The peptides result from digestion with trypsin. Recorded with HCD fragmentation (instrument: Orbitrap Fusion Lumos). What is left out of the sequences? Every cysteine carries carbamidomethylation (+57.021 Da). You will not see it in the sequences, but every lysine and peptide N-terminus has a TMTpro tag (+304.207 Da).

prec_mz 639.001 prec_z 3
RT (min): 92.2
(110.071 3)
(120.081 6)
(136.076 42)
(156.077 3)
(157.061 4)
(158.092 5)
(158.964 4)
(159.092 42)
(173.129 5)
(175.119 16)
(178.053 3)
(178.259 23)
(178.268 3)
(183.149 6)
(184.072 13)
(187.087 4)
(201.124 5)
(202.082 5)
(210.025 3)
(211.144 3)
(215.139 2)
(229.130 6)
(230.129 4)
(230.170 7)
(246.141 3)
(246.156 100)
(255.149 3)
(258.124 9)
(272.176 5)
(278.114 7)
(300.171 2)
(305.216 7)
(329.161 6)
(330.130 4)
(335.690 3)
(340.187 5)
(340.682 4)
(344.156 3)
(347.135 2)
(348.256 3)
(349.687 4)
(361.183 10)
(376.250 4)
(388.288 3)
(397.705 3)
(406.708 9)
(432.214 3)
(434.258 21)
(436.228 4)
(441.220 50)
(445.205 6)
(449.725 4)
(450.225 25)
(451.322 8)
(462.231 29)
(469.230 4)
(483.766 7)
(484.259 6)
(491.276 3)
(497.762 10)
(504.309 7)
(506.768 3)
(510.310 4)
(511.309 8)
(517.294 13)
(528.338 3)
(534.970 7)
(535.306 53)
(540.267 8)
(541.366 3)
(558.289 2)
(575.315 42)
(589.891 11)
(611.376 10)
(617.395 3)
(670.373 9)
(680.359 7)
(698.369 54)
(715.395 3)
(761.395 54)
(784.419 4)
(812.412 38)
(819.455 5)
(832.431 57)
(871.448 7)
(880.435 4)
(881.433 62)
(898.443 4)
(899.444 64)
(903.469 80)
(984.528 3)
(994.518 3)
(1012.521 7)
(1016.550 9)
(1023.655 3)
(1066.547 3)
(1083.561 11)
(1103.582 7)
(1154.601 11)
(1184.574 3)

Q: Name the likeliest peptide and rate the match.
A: ETYNSLAAWLTDAR
Match probability: 99%

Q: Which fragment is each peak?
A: y1 175.119, y2 246.156, y3 361.183, y4 462.231, y5 575.315, y6 761.395, y7 832.431, y8 903.469, y9 1016.550, y10 1103.582, b1 434.258, b2 535.306, b3 698.369, b4 812.412, b5 899.444, b6 1012.521, b7 1083.561, b8 1154.601, y1-NH3 158.092, y2-NH3 229.130, y3-NH3 344.156, y4-NH3 445.205, y5-NH3 558.289, b2-H2O 517.294, b3-H2O 680.359, b5-H2O 881.433, b6-H2O 994.518, b7-NH3 1066.547, a3 670.373, a4 784.419, a5 871.448, a6 984.528, SL-CO internal 173.129, NS-H2O internal 184.072, SL internal 201.124, NS internal 202.082, LT internal 215.139, AW-CO internal 230.129, AW internal 258.124, WL-CO internal 272.176, YN internal 278.114, WL internal 300.171, AAW internal 329.161, immonium Y 136.076, immonium W 159.092, cleaved tag 305.216